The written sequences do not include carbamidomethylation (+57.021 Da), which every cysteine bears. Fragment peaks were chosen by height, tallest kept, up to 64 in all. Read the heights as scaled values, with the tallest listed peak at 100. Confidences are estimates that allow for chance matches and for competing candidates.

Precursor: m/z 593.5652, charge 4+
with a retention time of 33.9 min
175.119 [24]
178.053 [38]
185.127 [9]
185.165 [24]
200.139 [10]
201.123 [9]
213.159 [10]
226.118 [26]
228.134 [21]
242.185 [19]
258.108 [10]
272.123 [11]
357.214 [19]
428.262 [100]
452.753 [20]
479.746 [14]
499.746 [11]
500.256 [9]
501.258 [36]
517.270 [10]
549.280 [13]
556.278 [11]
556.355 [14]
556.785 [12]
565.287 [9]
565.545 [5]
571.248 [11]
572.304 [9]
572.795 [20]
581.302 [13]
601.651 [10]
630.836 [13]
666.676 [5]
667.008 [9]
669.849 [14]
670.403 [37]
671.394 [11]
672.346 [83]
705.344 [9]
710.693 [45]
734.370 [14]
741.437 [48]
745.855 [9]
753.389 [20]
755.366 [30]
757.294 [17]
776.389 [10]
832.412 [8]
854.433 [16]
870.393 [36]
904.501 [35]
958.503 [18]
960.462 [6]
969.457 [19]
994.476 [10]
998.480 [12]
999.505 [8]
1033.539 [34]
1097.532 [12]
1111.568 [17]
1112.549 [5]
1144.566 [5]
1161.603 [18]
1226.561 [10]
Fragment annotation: {"428.26": "y4", "672.35": "y18³⁺", "741.44": "y7", "710.69": "y19³⁺", "670.40": "y6", "904.50": "y8", "1033.54": "y9", "185.17": "internal IV-CO", "175.12": "y1", "228.13": "internal VQ", "753.39": "y20³⁺", "452.75": "y8²⁺", "572.80": "y10-NH3²⁺", "357.21": "b3", "242.19": "b2", "1161.60": "y10", "1111.57": "b10", "734.37": "b13²⁺", "669.85": "b12²⁺", "556.36": "y5", "630.84": "y11²⁺", "581.30": "y10²⁺", "998.48": "b9", "571.25": "internal PDRSD", "499.75": "b9²⁺", "258.11": "internal QE", "213.16": "internal IV", "517.27": "y9²⁺", "601.65": "y16³⁺", "200.14": "internal VQ-CO", "572.30": "y10-H2O²⁺", "185.13": "internal AI", "999.51": "y18-NH3²⁺", "1144.57": "y10-NH3"}
Rank 1: LKDPDRSDAIVQEYANKPGVR
Certainty: confident
Theoretical neutral mass: 2370.2292 Da | Error: +1.1 ppm | Explained intensity: 64% | Bonds covered: 14 of 20 | Protein match: Cell division protein FtsX (RAM_06355, A0A9R0U6N7) | Residues: 133-153 | Protein's organism: Amycolatopsis mediterranei | Precursor neutral mass: 2370.232 Da | Residues whose order the peaks leave open: P4-D5, R6-A9, P18-V20

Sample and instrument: The sample under study is from Amycolatopsis mediterranei S699. Recorded for this sample: material: cells. Enzyme: trypsin. Measured on Q Exactive.